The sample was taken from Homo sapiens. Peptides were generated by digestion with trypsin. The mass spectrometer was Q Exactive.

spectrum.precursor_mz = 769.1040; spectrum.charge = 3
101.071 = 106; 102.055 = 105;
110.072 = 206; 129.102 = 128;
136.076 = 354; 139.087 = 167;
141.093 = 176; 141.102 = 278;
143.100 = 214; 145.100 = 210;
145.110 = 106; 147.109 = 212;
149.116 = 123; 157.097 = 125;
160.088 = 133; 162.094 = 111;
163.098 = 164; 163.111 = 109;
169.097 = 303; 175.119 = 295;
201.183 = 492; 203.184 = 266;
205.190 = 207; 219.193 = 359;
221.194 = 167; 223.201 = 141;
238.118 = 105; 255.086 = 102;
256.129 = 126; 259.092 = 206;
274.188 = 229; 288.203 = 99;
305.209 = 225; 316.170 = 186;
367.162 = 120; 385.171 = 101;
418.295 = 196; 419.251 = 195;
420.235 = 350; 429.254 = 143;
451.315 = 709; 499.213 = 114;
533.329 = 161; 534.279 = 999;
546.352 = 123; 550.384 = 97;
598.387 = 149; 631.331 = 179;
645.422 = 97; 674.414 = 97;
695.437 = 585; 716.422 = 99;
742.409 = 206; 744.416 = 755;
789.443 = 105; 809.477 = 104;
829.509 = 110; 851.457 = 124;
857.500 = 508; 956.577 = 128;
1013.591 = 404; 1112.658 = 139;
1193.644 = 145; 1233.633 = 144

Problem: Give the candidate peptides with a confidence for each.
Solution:
1) [iTRAQ8plex]-NDPLLVGVPASENPFK[iTRAQ8plex], 99%

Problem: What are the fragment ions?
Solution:
  102.06 immonium E
  238.12 int PAS-18
  256.13 int PAS
  305.21 whole tag
  385.17 int PASE
  419.25 b1
  451.32 y1
  499.21 int PASEN
  534.28 b2
  598.39 y2
  631.33 b3
  695.44 y3
  716.42 a4
  744.42 b4
  809.48 y4
  829.51 a5
  857.50 b5
  956.58 b6
  1013.59 b7
  1112.66 b8
  1193.64 y8

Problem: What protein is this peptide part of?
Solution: Guanine nucleotide-binding protein G(I)/G(S)/G(O) subunit gamma-7 (GNG7, O60262), residues 45 to 60.

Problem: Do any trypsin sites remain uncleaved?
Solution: The peptide contains none.

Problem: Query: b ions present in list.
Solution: b1, b2, b3, b4, b5, b6, b7 and b8.